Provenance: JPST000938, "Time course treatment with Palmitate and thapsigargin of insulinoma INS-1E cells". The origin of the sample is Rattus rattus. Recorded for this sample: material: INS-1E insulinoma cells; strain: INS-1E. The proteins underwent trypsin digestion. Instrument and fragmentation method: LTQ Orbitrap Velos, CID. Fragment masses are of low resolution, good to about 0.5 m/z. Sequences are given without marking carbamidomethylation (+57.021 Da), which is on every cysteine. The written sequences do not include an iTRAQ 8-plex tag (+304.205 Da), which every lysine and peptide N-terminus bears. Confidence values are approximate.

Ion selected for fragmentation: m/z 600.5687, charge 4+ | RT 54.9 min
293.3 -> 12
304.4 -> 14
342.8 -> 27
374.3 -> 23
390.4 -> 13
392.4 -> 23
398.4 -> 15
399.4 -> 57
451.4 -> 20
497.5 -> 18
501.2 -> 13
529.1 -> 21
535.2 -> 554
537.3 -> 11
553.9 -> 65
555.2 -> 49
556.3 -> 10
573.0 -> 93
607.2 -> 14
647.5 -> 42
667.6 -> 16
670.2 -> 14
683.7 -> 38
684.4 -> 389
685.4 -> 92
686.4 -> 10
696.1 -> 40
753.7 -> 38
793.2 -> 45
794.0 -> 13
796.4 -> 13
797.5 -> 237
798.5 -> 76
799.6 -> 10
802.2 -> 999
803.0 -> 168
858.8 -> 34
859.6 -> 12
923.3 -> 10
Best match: SYELPDGQVITIGN[+0.9840]ERFR
Estimated probability: 0.95
Formula: C99[13C]7H167N28[15N]O34; Theoretical neutral mass: 2398.2435 Da; Cleavages seen: 7 of 17; Precursor neutral mass: 2398.246 Da
What each peak is: 553.9 y9++ | 696.1 y12++ +GQV | 753.7 y13++ +D | 802.2 y14++ +P | 535.2 y14+++ | 858.8 y15++ +L | 573.0 y15+++ | 392.4 b1 +S | 555.2 b2 +Y | 684.4 b3 +E | 797.5 b4 +L | 647.5 b9++ | 556.3 b2 isotope | 685.4 b3 isotope | 798.5 b4 isotope